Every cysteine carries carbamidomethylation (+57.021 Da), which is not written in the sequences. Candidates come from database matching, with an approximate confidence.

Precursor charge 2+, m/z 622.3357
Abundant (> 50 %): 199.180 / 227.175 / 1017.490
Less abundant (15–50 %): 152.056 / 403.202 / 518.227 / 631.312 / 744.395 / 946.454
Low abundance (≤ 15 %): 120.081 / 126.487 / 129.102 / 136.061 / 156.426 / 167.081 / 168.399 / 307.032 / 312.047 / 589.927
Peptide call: LLASDLLDNNR
Reliability: 99%
Elemental formula: C52H90N16O19 | Theoretical neutral mass: 1242.6568 Da | Precursor error: +0.0 ppm | Intensity explained: 78% | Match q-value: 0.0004 | From protein: Inhibitor of nuclear factor kappa-B kinase subunit epsilon (IKBKE, Q14164) | Precursor neutral mass: 1242.657 Da
Fragment matches: 1017.490 = y9, 199.180 = a2, 227.175 = b2, 403.202 = y3, 744.395 = y6, 946.454 = y8, 631.312 = y5, 518.227 = y4

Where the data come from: Organism: Homo sapiens. Sample details: material: cancer cell line. The digestion used trypsin. Measurements were performed with Q Exactive Plus as the instrument.